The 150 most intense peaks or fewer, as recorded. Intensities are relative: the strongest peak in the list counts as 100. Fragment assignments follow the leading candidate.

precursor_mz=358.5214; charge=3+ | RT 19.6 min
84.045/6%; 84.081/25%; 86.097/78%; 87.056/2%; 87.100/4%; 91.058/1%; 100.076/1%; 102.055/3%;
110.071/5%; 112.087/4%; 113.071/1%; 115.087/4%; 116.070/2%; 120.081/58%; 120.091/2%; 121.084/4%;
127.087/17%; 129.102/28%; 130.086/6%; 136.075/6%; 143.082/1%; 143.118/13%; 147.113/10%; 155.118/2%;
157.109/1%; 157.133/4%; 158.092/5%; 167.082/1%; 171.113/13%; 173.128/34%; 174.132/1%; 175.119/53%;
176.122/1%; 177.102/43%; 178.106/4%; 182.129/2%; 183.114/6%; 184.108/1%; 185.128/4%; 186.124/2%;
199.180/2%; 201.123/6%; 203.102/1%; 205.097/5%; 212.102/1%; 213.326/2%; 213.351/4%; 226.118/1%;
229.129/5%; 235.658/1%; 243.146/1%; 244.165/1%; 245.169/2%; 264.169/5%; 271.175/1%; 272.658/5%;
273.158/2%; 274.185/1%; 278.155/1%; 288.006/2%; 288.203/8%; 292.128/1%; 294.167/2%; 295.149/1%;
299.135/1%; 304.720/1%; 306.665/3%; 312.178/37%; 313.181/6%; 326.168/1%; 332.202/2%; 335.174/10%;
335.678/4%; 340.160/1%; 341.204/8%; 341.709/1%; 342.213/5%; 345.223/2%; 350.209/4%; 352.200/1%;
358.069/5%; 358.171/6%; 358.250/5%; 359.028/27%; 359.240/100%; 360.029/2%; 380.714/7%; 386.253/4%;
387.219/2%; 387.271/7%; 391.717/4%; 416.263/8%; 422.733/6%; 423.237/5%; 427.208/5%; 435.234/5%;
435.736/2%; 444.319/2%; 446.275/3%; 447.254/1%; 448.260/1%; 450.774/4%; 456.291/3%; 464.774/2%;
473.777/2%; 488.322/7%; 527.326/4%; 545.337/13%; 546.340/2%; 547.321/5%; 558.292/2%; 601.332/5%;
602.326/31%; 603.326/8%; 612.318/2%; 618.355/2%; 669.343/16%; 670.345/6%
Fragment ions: y1 (175.119), y2 (312.178), y3 (427.208), y4^2 (278.155), y5 (612.318), y5^2 (306.665), y6 (669.343), y6^2 (335.174), y7^2 (391.717), y8^2 (435.234), b2 (205.097), b3 (292.128), y1-H2O (157.109), y1-NH3 (158.092), y2-H2O (294.167), y2-NH3 (295.149), y6-H2O^2 (326.168), a2 (177.102), internal-LG-CO (143.118), internal-LG (171.113), internal-SL-CO (173.128), internal-SL-H2O (183.114), internal-GK (186.124), internal-SL (201.123), internal-GGK (243.146), internal-GGKD (358.171), K-NH3 immonium (84.081), L/I immonium (86.097), H immonium (110.071), R-NH3 immonium (112.087), F immonium (120.081), L/I immonium+i (87.100), F immonium+i (121.084), internal-SL-CO+i (174.132), y1+i (176.122), a2+i (178.106), y2+i (313.181), y6^2+i (335.678), y8^2+i (435.736), y6+i (670.345)
Best match: GFSLGGKDHR
Probability: 99%
Next best: none
Calculated monoisotopic mass: 1072.5414 Da; Intensity explained: 52%; Cleavages seen: 8 of 9; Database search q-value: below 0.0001; Species: Dreissena polymorpha; Neutral mass: 1072.542 Da; Residues whose order the peaks leave open: G1-F2

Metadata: The biological source of the sample is Dreissena polymorpha. The protease here was trypsin. Instrument: Q Exactive.